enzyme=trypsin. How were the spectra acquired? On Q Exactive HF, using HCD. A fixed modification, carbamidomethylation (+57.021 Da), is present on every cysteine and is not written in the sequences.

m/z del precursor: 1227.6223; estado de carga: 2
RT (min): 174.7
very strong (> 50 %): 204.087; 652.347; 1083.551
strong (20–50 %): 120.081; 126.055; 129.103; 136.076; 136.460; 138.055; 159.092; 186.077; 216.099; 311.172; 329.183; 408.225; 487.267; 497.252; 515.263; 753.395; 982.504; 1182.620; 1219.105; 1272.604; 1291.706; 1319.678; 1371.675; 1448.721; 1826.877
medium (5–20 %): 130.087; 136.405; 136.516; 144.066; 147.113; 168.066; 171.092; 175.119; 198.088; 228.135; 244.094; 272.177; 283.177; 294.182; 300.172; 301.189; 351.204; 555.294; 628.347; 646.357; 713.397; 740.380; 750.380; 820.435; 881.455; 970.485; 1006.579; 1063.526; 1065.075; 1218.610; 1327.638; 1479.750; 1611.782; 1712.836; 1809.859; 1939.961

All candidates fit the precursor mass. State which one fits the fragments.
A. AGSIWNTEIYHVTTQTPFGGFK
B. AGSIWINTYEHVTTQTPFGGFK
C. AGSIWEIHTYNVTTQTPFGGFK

Which one? B, AGSIWINTYEHVTTQTPFGGFK.

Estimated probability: 99%
Annotation:
652.347 y6
1083.551 y10
159.092 imm(W)
1319.678 y12
515.263 b5
753.395 y7
129.103 y1-18
408.225 y4
216.099 b3
1182.620 y11
136.076 imm(Y)
311.172 b4-18
1826.877 y16
1219.105 precursor-17(2+)
120.081 imm(F)
982.504 y9
1448.721 y13
497.252 b5-18
487.267 a5
329.183 b4
1272.604 b11
1371.675 b12
147.113 y1
301.189 a4
1611.782 y14
628.347 b6
351.204 y3
1218.610 precursor-18(2+)
1063.526 y18(2+)
1712.836 y15
272.177 int. IW-28
130.087 y1-17
300.172 int. IW
294.182 y2
881.455 y8
555.294 y5
1939.961 y17
970.485 y17(2+)
228.135 int. IN
1809.859 y16-17
198.088 b3-18